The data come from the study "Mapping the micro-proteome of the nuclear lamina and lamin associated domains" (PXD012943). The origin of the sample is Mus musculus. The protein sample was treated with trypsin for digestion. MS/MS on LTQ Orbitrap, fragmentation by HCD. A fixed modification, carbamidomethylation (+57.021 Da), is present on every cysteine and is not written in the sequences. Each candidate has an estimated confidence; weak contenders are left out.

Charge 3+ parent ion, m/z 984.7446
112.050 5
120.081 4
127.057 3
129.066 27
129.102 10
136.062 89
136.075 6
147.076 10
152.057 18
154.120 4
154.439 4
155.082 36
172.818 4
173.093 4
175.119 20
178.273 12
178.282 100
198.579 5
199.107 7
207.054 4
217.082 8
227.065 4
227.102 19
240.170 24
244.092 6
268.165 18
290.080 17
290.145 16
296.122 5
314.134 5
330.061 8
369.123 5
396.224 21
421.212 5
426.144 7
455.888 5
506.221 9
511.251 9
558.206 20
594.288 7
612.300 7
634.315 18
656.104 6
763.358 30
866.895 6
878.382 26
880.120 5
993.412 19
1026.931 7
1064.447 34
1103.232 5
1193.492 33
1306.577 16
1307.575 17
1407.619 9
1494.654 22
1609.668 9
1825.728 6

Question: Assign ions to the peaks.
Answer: y9 1064.447, y10 1193.492, y6 763.358, y7 878.382, y13 1494.654, int(PGIQ) 396.224, int(PESED) 558.206, y1 175.119, y8 993.412, y5 634.315, int(PGI) 268.165, b2 290.080, y11 M+1 1307.575, y11 1306.577, y2 290.145, y14 1609.668, y4 506.221, y12 1407.619, int(PGIQD) 511.251, b4-H2O 426.144, int(PGIQDT) 612.300, b3-H2O 369.123, int(DTP-H2O) 296.122, int(DTP) 314.134

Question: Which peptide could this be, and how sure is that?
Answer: ECPGIQDTPESEDSTLEADDEKSEDR (0.99)

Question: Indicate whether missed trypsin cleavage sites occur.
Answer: Cleavage did not occur after K22; the total is 1.

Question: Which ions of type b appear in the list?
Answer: b2.